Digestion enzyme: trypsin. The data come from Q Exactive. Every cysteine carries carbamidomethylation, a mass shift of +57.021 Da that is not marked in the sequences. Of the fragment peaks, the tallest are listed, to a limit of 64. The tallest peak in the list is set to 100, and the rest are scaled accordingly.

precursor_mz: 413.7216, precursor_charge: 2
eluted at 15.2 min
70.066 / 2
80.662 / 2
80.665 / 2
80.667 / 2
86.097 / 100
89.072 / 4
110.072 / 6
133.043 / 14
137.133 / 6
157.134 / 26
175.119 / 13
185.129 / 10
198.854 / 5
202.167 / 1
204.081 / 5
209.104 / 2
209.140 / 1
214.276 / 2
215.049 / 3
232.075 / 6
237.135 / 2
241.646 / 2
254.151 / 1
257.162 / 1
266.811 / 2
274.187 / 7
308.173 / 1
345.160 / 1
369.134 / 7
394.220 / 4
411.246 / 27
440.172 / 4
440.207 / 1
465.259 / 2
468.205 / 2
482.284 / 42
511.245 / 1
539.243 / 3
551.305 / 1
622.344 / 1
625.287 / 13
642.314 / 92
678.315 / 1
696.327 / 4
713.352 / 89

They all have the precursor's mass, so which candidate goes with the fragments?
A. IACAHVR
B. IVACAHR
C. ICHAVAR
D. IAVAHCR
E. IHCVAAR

Option A.

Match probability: 99%
Assigned peaks: 175.119: y1+, 274.187: y2+, 411.246: y3+, 482.284: y4+, 241.646: y4++, 642.314: y5+, 713.352: y6+, 185.129: b2+, 345.160: b3+, 257.162: y2-NH3+, 394.220: y3-NH3+, 465.259: y4-NH3+, 625.287: y5-NH3+, 696.327: y6-NH3+, 157.134: a2+, 204.081: internal AC-CO, 209.104: internal AH, 209.140: internal HV-CO, 232.075: internal AC, 237.135: internal HV, 308.173: internal AHV, 369.134: internal CAH, 440.172: internal ACAH, 468.205: internal CAHV, 86.097: immonium L/I, 110.072: immonium H, 133.043: immonium C(cam)